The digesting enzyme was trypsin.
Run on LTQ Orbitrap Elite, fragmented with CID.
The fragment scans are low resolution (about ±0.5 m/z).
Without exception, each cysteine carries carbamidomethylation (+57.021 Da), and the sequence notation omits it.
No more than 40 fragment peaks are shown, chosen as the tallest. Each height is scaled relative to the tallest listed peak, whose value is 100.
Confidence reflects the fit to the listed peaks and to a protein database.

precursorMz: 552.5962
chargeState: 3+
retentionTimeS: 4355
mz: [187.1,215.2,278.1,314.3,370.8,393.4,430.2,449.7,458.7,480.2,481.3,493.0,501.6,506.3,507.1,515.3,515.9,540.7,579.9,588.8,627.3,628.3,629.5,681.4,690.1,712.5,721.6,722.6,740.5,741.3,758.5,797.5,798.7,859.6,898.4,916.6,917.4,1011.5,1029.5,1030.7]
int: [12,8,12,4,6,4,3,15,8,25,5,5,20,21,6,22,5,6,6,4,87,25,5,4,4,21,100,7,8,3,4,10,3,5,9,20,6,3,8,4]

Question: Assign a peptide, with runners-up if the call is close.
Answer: TIYHAGDTGLFSDMK - 0.99

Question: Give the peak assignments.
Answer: {"187.1": "a2", "215.2": "b2", "278.1": "y2", "314.3": "y5^2", "430.2": "b8^2", "449.7": "y8^2 or b9-H2O^2", "458.7": "b9^2", "480.2": "y4", "481.3": "y4 13C", "506.3": "b10-H2O^2", "515.3": "b4 or b10^2", "579.9": "b11-H2O^2", "588.8": "b11^2", "627.3": "y5", "628.3": "y5 13C", "690.1": "b13^2", "712.5": "y13-H2O^2", "721.6": "y13^2", "740.5": "y6", "758.5": "b7", "797.5": "y7", "898.4": "y8 or b9-H2O", "916.6": "b9", "917.4": "b9 13C", "1011.5": "b10-H2O", "1029.5": "b10", "1030.7": "b10 13C"}

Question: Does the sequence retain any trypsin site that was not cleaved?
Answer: No, none.